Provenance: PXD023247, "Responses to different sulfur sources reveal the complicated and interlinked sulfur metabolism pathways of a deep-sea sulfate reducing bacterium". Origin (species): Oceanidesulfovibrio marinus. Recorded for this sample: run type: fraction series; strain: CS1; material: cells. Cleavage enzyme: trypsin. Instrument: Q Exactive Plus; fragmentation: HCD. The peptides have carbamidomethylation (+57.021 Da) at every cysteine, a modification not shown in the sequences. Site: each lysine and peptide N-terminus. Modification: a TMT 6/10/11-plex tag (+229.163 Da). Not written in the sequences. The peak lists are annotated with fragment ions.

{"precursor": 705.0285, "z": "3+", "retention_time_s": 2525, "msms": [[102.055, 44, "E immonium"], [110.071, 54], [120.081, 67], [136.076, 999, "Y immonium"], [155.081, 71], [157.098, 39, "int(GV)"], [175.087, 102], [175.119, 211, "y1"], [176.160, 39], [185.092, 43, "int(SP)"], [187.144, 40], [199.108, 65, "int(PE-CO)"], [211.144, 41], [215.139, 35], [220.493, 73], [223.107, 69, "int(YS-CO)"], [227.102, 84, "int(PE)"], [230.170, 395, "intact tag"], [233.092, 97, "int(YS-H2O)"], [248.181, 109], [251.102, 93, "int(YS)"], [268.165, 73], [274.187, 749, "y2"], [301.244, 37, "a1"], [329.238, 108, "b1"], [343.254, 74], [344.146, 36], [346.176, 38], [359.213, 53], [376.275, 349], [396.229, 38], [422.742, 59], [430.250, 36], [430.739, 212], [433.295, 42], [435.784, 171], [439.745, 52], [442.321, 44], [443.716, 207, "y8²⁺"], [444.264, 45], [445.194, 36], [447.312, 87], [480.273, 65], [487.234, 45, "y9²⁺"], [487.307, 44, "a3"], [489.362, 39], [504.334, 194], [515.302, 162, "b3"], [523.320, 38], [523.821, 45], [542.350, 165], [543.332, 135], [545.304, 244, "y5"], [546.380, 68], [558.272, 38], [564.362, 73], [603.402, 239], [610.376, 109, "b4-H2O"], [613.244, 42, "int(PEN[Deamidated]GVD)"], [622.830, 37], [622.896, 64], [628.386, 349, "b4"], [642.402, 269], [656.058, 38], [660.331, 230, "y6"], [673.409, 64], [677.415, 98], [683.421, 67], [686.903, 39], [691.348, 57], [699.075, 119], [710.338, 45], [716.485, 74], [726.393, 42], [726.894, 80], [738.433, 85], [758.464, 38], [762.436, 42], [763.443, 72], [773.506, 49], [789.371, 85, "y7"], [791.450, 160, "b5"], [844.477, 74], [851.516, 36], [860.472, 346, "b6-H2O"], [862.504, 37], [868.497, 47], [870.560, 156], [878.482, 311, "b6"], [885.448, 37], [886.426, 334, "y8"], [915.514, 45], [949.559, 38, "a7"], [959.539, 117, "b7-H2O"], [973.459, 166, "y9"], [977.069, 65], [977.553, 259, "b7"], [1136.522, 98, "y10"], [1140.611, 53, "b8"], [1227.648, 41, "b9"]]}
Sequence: VGELYSVYSPEN[Deamidated]GVDVR - 99%
Modifications: deamidation on N12; Formula: C91[13C]4H146N21[15N]O32; Mass error: +2.8 ppm; Bonds covered: 13 of 16; Protein: Alkyl hydroperoxide reductase C (DQK91_16965, A0A6P1ZCI2); Position in protein: 146-162; Organism: Oceanidesulfovibrio marinus; Residues the ladder does not order: G2-E3, G13-D15